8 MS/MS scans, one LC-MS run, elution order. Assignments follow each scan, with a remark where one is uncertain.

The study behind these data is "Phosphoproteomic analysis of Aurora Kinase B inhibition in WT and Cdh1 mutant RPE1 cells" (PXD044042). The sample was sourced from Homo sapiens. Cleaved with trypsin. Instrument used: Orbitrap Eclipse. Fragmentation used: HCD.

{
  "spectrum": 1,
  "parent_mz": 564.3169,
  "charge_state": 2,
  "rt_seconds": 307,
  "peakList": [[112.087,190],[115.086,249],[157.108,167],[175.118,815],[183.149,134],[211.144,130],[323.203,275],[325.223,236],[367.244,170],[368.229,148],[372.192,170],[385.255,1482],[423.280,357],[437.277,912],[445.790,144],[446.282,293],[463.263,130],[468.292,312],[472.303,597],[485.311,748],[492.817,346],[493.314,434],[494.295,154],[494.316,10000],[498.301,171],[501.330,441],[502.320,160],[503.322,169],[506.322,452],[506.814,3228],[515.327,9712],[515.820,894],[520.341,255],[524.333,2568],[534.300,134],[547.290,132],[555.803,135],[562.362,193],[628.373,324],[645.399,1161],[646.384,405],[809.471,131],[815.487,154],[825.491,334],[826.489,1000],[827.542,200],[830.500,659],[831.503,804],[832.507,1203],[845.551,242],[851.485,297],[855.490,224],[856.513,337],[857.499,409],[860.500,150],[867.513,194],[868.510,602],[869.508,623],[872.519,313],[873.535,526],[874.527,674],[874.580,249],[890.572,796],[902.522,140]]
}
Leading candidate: unidentified
Neutral mass: 1126.619 Da

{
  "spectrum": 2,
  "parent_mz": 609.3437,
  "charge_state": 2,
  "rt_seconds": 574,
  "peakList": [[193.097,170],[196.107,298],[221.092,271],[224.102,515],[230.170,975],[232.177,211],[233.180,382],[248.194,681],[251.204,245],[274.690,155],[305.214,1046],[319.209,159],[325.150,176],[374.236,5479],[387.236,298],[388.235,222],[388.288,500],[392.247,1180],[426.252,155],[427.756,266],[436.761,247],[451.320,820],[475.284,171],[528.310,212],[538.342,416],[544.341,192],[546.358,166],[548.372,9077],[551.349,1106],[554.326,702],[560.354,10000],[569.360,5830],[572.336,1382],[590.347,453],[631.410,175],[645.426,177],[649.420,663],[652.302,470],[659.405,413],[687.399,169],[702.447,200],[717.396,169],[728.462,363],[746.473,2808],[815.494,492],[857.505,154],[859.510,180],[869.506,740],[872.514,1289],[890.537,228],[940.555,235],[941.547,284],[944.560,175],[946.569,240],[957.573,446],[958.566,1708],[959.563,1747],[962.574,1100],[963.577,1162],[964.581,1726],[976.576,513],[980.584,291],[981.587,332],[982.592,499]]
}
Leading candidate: not identified
Neutral mass: 1216.673 Da

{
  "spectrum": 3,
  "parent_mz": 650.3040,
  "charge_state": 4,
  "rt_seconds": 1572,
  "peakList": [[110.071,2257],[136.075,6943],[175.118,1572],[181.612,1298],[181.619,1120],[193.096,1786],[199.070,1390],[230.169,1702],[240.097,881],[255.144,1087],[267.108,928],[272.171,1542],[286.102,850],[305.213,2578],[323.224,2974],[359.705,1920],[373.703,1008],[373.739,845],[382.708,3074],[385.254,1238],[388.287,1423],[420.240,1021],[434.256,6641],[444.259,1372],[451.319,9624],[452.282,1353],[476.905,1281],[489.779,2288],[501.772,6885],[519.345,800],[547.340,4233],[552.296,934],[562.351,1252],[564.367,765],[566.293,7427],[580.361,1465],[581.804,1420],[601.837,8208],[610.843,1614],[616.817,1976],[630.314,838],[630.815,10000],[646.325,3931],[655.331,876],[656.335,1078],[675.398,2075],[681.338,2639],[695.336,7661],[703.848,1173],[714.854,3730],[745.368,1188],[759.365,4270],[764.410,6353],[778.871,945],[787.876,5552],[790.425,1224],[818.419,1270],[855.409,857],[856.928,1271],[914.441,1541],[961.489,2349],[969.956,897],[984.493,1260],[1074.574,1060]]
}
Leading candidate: unknown
Neutral mass: 2597.187 Da

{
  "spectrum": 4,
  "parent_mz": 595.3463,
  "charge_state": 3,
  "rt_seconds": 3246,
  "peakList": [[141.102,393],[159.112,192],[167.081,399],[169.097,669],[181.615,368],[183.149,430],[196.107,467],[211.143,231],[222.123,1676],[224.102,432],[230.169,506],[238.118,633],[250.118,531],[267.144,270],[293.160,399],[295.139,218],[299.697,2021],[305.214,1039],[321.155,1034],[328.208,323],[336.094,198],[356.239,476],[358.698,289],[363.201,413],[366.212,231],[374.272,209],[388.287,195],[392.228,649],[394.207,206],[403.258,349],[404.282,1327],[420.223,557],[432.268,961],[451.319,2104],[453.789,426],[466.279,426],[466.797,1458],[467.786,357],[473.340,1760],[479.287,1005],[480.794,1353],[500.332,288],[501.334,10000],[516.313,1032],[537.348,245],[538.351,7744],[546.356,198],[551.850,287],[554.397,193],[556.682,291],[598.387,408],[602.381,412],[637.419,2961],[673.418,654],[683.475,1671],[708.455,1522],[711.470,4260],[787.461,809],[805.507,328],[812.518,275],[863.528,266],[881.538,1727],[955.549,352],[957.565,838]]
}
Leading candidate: unknown
Neutral mass: 1783.017 Da

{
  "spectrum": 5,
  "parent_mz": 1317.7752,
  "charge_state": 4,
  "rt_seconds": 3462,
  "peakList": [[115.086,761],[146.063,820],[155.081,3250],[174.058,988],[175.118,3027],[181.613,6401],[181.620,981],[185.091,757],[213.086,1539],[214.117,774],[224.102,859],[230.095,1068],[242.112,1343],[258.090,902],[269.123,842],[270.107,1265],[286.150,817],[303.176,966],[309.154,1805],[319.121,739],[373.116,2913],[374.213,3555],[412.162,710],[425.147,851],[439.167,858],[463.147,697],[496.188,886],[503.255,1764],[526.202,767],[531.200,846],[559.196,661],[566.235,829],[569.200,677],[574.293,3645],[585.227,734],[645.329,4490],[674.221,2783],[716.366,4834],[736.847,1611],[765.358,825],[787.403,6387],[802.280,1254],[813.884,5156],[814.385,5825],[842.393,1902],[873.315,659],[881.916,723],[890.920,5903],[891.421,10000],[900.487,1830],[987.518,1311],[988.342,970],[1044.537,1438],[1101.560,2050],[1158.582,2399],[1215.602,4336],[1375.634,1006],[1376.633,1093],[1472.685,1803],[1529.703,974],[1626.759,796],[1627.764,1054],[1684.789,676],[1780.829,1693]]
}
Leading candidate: unassigned
Neutral mass: 5267.072 Da

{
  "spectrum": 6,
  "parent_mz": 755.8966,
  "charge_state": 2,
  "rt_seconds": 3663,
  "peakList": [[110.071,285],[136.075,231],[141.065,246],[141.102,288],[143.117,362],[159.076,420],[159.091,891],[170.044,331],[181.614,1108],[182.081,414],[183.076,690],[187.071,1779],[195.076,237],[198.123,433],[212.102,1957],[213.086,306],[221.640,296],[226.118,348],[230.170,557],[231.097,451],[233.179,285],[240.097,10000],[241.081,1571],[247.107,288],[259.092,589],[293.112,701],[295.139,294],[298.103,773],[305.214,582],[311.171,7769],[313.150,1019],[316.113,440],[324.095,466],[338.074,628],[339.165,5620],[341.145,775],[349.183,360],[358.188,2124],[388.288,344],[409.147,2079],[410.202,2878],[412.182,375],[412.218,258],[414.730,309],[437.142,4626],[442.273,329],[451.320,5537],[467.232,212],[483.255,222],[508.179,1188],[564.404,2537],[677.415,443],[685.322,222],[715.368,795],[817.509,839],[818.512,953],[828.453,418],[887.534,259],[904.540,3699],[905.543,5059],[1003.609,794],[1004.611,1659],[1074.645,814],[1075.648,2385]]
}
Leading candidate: none found
Neutral mass: 1509.779 Da

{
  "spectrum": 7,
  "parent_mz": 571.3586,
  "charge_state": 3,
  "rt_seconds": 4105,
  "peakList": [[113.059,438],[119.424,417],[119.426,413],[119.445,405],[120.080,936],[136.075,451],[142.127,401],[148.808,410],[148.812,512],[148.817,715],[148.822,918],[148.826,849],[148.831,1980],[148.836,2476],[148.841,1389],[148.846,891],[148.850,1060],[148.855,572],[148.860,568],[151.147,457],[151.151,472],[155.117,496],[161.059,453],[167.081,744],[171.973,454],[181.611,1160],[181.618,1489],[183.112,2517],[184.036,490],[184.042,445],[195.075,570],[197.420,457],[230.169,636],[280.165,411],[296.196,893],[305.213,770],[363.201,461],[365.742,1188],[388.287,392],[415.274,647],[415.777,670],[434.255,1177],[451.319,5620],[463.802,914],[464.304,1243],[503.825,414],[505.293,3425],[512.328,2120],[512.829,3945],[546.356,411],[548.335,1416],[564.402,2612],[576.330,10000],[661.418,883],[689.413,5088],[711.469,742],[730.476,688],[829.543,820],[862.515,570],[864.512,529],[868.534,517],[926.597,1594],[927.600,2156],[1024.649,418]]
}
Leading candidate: unknown
Neutral mass: 1711.054 Da

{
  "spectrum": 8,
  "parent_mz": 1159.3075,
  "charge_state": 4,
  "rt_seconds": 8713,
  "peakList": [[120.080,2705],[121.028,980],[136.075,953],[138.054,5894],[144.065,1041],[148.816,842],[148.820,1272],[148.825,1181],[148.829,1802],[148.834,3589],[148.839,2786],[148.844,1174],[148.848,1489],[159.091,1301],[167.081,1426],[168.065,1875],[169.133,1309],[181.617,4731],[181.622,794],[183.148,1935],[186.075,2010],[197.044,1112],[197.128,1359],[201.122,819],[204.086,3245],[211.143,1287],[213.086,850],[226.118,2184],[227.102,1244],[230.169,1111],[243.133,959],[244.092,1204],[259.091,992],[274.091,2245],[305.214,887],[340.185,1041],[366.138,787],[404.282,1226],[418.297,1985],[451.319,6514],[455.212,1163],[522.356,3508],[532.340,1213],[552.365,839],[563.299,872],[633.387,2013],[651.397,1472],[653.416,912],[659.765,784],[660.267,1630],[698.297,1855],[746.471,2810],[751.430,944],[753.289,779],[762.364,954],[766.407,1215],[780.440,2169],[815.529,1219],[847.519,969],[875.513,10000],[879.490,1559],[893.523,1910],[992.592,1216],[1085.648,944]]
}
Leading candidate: unassigned
Neutral mass: 4633.201 Da